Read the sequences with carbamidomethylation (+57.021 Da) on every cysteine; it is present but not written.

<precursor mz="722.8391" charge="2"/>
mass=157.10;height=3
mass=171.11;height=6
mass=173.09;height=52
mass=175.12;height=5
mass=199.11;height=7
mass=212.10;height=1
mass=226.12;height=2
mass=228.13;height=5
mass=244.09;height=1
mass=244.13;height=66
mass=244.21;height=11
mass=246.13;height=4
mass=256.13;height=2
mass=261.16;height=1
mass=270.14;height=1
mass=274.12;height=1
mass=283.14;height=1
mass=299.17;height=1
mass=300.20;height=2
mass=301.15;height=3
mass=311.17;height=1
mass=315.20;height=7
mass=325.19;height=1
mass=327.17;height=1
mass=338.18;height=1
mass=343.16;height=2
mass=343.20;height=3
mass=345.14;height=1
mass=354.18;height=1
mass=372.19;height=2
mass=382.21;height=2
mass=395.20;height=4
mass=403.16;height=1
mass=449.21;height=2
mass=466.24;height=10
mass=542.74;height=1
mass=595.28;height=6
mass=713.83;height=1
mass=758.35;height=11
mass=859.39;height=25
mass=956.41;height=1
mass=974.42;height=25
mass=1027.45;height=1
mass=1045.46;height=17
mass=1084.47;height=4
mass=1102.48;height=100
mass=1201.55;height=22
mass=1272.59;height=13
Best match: TAAVGADTYEAGYR
How sure: secure, 99%
Molecular formula: C62H93N17O23 | Mass error: +0.4 ppm | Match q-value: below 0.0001 | From protein: 20 kDa antigen (EHI_057670, C4M6Z9) | Stretches of unproven order: T1-A2
Matched peaks: int VG at 157.10; int AV at 171.11; b2 at 173.09; y1 at 175.12; b3-H2O at 226.12; int AVG at 228.13; int GAD at 244.09; b3 at 244.13; int AAVG at 299.17; a4 at 315.20; b4-H2O at 325.19; y2 at 338.18; int VGAD at 343.16; b4 at 343.20; int GADT at 345.14; b5-H2O at 382.21; y3 at 395.20; y4-NH3 at 449.21; y4 at 466.24; y10-H2O^2 at 542.74; y5 at 595.28; parent-H2O^2 at 713.83; y6 at 758.35; y7 at 859.39; y8-H2O at 956.41; y8 at 974.42; y9-H2O at 1027.45; y9 at 1045.46; y10-H2O at 1084.47; y10 at 1102.48; y11 at 1201.55; y12 at 1272.59

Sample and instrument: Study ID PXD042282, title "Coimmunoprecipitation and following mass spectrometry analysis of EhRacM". organism=Entamoeba histolytica HM-1:IMSS. The sample: strain: HM-1:IMSS; material: trophozoites; genotype: empty vector (pEhEx-HA mock); treatment: DSP crosslinking; medium: BIS medium; extract: anti-HA co-immunoprecipitation eluate. The peptides result from digestion with trypsin. Run on Orbitrap Fusion Lumos.